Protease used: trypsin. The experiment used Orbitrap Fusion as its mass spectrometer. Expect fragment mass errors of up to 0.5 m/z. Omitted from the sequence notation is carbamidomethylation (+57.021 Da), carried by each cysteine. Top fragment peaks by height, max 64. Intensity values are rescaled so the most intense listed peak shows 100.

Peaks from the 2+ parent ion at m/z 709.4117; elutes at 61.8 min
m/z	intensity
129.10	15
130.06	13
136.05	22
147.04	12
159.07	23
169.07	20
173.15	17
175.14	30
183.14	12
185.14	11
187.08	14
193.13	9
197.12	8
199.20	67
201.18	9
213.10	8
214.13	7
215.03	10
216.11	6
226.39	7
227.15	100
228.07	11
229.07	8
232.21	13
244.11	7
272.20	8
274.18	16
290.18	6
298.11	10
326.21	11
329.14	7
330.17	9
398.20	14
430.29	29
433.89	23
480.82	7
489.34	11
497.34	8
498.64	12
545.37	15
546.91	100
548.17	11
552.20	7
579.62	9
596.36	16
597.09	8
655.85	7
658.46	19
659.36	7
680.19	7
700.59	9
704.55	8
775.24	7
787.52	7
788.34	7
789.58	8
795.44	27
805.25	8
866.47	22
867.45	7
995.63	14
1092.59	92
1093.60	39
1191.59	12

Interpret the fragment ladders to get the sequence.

The precursor m/z of 709.4117 at charge 2+ translates to a neutral mass of 1416.809 Da.

y series (read from the C-terminus; start 19.018, water plus a proton):
y1 175.14: +156.12 = R
y ion 430.29: +255.15 = a gap that fits R + V (order open)
y ion 545.37: +115.08 = D
y ion 658.46: +113.09 = L/I
y ion 795.44: +136.98 = H
y ion 866.47: +71.03 = A
y ion 995.63: +129.16 = E
y ion 1092.59: +96.96 = P
y ion 1191.59: +99.00 = V
End of the y ladder to MH+: 226.23 = a gap that fits E + P, or L/I + L/I (order open)

Series: b; read from: N-terminus; start: a proton (1.007):
b2 227.15: +226.14 = a gap that fits E + P, or L/I + L/I (order open)
b3 326.21: +99.06 = V

Reading, N- to C-terminus: [226.14]VPEAHLD[255.15]R (unresolved stretches are given as masses). Any L could be I.

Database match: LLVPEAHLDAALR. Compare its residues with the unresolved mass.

LL accounts for the 226.14 gap (calc. 226.168).
AAL accounts for the 255.15 gap (calc. 255.158).
Peptide mass: 1416.809 Da (calculated).

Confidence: 99%
Ions assigned:
* 175.14 = y1 +R
* 430.29 = y4 +AAL
* 545.37 = y5 +D
* 658.46 = y6 +L
* 795.44 = y7 +H
* 398.20 = y7++
* 866.47 = y8 +A
* 433.89 = y8++
* 995.63 = y9 +E
* 1092.59 = y10 +P
* 546.91 = y10++
* 1191.59 = y11 +V
* 596.36 = y11++
* 227.15 = b2 +LL
* 326.21 = b3 +V
* 199.20 = a2
* 700.59 = precursor-H2O++
* 659.36 = y6 M+1
* 867.45 = y8 M+1
* 1093.60 = y10 M+1